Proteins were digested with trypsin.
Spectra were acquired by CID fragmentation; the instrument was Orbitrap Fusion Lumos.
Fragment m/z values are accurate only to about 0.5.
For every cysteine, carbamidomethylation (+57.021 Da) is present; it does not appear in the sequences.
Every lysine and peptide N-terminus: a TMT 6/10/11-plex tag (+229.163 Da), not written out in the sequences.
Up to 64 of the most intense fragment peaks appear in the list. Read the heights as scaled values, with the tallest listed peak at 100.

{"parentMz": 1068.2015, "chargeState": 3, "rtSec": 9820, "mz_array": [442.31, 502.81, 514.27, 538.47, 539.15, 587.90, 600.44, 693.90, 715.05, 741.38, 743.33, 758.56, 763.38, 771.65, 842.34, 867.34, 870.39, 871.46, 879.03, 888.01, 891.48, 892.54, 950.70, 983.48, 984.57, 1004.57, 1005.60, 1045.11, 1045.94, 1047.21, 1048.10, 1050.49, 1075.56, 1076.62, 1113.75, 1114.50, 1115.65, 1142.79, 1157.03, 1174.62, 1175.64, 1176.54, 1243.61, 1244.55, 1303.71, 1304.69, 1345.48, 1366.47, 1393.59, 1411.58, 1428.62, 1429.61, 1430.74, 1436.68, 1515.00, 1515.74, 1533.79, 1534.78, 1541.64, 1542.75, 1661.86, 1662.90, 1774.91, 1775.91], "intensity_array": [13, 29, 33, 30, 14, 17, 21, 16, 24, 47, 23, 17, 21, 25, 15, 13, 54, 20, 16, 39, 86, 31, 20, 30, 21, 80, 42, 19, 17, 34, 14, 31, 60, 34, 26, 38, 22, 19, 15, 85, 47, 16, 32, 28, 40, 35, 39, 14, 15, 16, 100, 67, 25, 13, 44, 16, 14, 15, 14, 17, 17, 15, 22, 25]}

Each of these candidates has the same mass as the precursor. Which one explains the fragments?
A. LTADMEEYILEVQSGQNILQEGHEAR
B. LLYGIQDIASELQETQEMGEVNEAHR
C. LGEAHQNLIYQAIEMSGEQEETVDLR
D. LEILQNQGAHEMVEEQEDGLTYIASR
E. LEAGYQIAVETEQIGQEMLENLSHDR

E: LEAGYQIAVETEQIGQEMLENLSHDR.

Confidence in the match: 99%
Identified fragments:
y4	514.27
y6	741.38
y7	870.39
y8	983.48
y9	1114.50
y10	1243.61
y12	1428.62
y12++	715.05
y13	1541.64
y16++	950.70
y20++	1157.03
y24++	1366.47
b5	763.38
b6	891.48
b7	1004.57
b7++	502.81
b8	1075.56
b8++	538.47
b9	1174.62
b9++	587.90
b10	1303.71
b12	1533.79
b13	1661.86
b14	1774.91
b14++	888.01
b17++	1045.11
b22++	1345.48
b25++	1515.00
y12-NH3	1411.58
b12-H2O	1515.74
b14-H2O++	879.03
b4 or y15+++	600.44
y13++ or y20+++	771.65
y7 isotope	871.46
b6 isotope	892.54
y8 isotope	984.57
b7 isotope	1005.60
b8 isotope	1076.62
y9 isotope	1115.65
b9 isotope	1175.64
y10 isotope	1244.55
b10 isotope	1304.69
y12 isotope	1429.61
b12 isotope	1534.78
b13 isotope	1662.90
b14 isotope	1775.91